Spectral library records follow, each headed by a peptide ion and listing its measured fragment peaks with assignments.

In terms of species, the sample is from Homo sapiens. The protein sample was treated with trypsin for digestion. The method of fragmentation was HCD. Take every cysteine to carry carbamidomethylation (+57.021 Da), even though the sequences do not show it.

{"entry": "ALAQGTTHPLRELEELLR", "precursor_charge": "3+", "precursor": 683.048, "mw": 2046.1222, "data": [[1250.73, 18, "y10-NH3"], [1062.58, 13], [932.01, 60, "y16 2+"], [923.50, 11, "y16-NH3 2+"], [914.99, 13], [914.48, 10], [896.49, 26, "y15 2+"], [892.47, 10], [887.99, 22, "y15-NH3 2+"], [887.48, 10, "y15-H2O 2+"], [855.53, 10], [832.46, 84, "y14 2+"], [823.95, 10, "y14-NH3 2+"], [803.95, 12, "y13 2+"], [779.39, 11], [778.39, 10], [753.92, 10], [753.43, 21, "y12 2+"], [703.40, 18, "y11 2+ iso1"], [702.90, 17, "y11 2+"], [655.34, 23], [634.37, 35, "y10 2+"], [592.32, 16], [591.99, 12], [530.33, 12, "y4"], [494.30, 10], [429.09, 12], [401.29, 12, "y3"], [359.03, 40], [355.07, 17], [288.20, 18, "y2"], [267.15, 10], [256.17, 18, "b3"], [243.13, 14], [239.09, 10], [238.12, 16], [215.14, 14], [212.10, 13], [211.14, 15], [210.12, 100], [210.02, 52], [201.12, 17], [200.10, 14], [199.18, 15], [197.13, 22], [186.09, 20], [185.16, 17], [185.13, 68, "b2"], [183.15, 17], [178.05, 32], [175.12, 80, "y1"], [173.13, 17], [159.09, 15], [157.13, 97, "a2"], [157.06, 16], [147.11, 36], [136.08, 63], [130.09, 26], [129.10, 48], [120.08, 93], [115.09, 9], [110.07, 35, "imm. H"], [102.06, 18, "imm. E"], [101.07, 27, "imm. Q"]]}
Confidence: very strong

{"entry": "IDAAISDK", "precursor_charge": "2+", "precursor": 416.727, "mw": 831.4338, "data": [[788.39, 1], [719.36, 100, "y7"], [702.35, 3], [701.36, 7, "y7-H2O"], [604.34, 74, "y6"], [587.82, 4], [559.31, 5], [533.30, 18, "y5"], [462.26, 20, "y4"], [458.23, 3], [444.25, 2, "y4-H2O"], [371.20, 7, "b4"], [349.18, 46, "y3"], [343.20, 4, "a4"], [331.16, 3, "y3-H2O"], [325.19, 5], [316.15, 3, "internal ISD"], [300.16, 9, "b3"], [298.14, 1, "internal ISD-H2O"], [272.16, 1, "a3"], [262.14, 13, "y2"], [258.11, 16, "internal DAA"], [256.17, 4, "internal AAI"], [244.13, 1, "y2-H2O"], [229.14, 1], [229.12, 35, "b2"], [226.12, 1], [213.09, 2], [201.13, 30, "a2"], [187.07, 6, "internal DA"], [185.13, 1, "internal AI"], [183.11, 13], [175.12, 2], [159.08, 2, "internal DA-CO"], [157.14, 5, "internal AI-CO"], [147.11, 10, "y1"], [136.08, 5], [130.09, 6, "y1-NH3"], [129.10, 10, "y1-H2O"]]}
Confidence: very strong

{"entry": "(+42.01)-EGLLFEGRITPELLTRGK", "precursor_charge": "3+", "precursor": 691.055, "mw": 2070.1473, "data": [[1700.90, 4], [1435.98, 4], [1406.65, 3], [1377.02, 3], [1140.64, 6], [1122.63, 5], [1014.61, 4, "y9"], [950.58, 5], [923.97, 3], [922.05, 36, "y16 2+"], [918.00, 3], [914.58, 7], [913.55, 23, "y8"], [907.76, 3], [865.50, 65, "y15 2+"], [865.36, 5], [858.01, 3], [857.03, 6], [816.51, 3, "y7"], [808.96, 100, "y14 2+"], [808.83, 7], [800.45, 9, "y14-NH3 2+"], [735.43, 45, "y13 2+"], [726.93, 5], [720.91, 2], [704.39, 6], [687.46, 5, "y6"], [670.90, 18, "y12 2+"], [616.32, 4], [595.99, 2], [577.35, 6], [574.38, 7, "y5"], [558.25, 3], [545.60, 3], [528.63, 2], [461.29, 5, "y4"], [457.78, 5], [457.27, 15, "y8 2+"], [446.27, 3], [437.25, 8, "b4-H2O"], [428.26, 4, "internal GRIT"], [400.66, 3], [365.07, 2], [342.17, 3, "b3"], [324.16, 43, "b3-H2O"], [296.16, 7], [261.16, 2], [229.08, 5, "b2"], [221.32, 2], [217.08, 2], [213.16, 3], [211.07, 88, "b2-H2O"], [199.11, 4, "internal TP"], [193.06, 5], [185.17, 3], [183.08, 9], [157.13, 5], [155.08, 9], [147.11, 8, "y1"], [136.08, 5], [120.08, 7, "imm. F"], [116.77, 2], [110.07, 3], [101.07, 2]]}
Confidence: very strong

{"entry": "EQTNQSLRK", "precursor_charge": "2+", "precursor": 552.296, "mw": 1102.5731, "data": [[957.48, 4, "b8"], [927.46, 4], [846.48, 87, "y7"], [829.46, 9, "y7-NH3"], [784.41, 3], [745.43, 35, "y6"], [728.41, 12, "y6-NH3"], [718.39, 7], [683.36, 10], [631.39, 24, "y5"], [617.35, 3], [614.36, 12, "y5-NH3"], [555.27, 3], [543.29, 100, "precursor-H2O 2+"], [542.79, 21], [542.29, 17], [534.78, 35], [534.28, 20], [526.27, 6], [525.77, 6], [521.77, 13], [521.28, 8], [513.27, 6], [503.33, 30, "y4"], [499.27, 4], [489.28, 6], [487.78, 9, "y8 2+"], [479.26, 15, "y8-NH3 2+"], [473.24, 13], [466.24, 10], [460.25, 56], [423.75, 18, "y7 2+"], [416.30, 11, "y3"], [375.24, 4], [373.22, 8, "y6 2+"], [354.21, 11], [341.15, 13, "b3-H2O"], [324.12, 4], [303.21, 17, "y2"], [277.12, 9], [276.16, 15], [258.14, 11], [258.11, 27, "b2"], [251.15, 8], [249.12, 6], [241.08, 13, "b2-NH3"], [240.10, 52, "b2-H2O"], [223.07, 9], [216.10, 8, "internal TN"], [213.09, 6], [212.10, 15], [195.08, 10], [175.12, 27], [157.11, 3], [147.11, 21, "y1"], [147.08, 20], [130.09, 12, "y1-NH3"], [129.10, 27, "y1-H2O"], [129.07, 49], [120.08, 21], [112.09, 4, "imm. R-NH3"], [110.07, 14], [102.06, 22, "a1"], [101.07, 8, "imm. Q"]]}
Confidence: very strong

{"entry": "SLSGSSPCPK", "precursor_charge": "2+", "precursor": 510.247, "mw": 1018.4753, "data": [[904.48, 1], [829.35, 1], [819.37, 62, "y8"], [803.44, 2], [801.36, 5, "y8-H2O"], [783.35, 1], [732.33, 14, "y7"], [690.35, 3], [675.31, 6, "y6"], [596.28, 2], [589.30, 2], [588.28, 7, "y5"], [576.21, 2], [501.25, 17, "y4"], [457.73, 1, "y9-H2O 2+"], [452.75, 2], [404.20, 1, "y3"], [402.23, 2], [401.18, 4, "y8-H2O 2+"], [392.18, 1], [376.19, 2], [360.24, 1], [345.68, 1], [329.15, 1, "y6-H2O 2+"], [327.17, 1, "b4-H2O"], [301.11, 2], [288.15, 3, "b3"], [258.09, 4, "internal PC"], [244.17, 8, "y2"], [226.15, 2, "y2-H2O"], [223.11, 2], [215.14, 3], [214.08, 1], [201.12, 28, "b2"], [197.13, 1], [187.14, 3], [175.12, 2], [173.13, 100, "a2"], [145.06, 3, "internal SG"], [136.08, 3], [129.10, 3, "y1-H2O"], [128.11, 1], [117.07, 1, "internal SG-CO"], [87.06, 3], [86.10, 19, "imm. L/I"], [84.08, 2, "imm. K-NH3"]]}
Confidence: very strong